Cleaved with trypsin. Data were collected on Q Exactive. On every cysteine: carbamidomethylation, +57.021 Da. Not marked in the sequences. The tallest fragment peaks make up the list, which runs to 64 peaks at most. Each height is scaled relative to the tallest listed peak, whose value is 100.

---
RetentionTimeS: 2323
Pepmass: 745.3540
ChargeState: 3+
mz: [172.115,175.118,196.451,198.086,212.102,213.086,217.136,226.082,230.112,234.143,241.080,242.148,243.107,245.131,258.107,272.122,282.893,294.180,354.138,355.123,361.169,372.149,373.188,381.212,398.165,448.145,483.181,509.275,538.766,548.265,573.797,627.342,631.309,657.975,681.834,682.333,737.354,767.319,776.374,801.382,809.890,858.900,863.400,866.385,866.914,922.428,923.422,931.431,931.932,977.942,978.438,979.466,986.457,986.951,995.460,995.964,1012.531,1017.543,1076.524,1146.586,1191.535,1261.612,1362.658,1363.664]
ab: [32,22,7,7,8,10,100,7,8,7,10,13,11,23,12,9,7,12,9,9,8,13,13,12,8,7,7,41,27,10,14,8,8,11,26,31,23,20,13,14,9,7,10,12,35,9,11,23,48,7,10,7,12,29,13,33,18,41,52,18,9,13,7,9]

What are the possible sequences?
MLQENQQTDEPPRQSASFK
Probability correct: 99%

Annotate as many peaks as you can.
212.102: internal-QT-H2O | 217.136: a2 | 230.112: internal-QT | 242.148: internal-LQ | 243.107: internal-NQ | 245.131: b2 | 258.107: internal-QE | 294.180: y2 | 354.138: internal-QEN-H2O | 372.149: internal-QEN | 373.188: b3 | 381.212: y3 | 509.275: y9(2+) | 573.797: y10(2+) | 631.309: y11(2+) | 681.834: y12(2+) | 682.333: y12(2+) 13C | 737.354: y13-NH3(2+) | 801.382: y14-NH3(2+) | 809.890: y14(2+) | 866.914: y15(2+) | 922.428: y16-H2O(2+) | 931.431: y16(2+) | 931.932: y16(2+) 13C | 986.457: y17-H2O(2+) | 986.951: y17-NH3(2+) | 995.460: y17(2+) | 1017.543: y9 | 1146.586: y10 | 1261.612: y11 | 1362.658: y12 | 1363.664: y12 13C

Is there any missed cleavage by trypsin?
Total missed: 1 (after R13).

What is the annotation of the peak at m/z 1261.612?
The ion y11 accounts for m/z 1261.612: the last 11 residues (DEPPRQSASFK), charge 1+.

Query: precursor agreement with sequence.
The theoretical m/z is 745.3551, which gives an error of -1.4 ppm.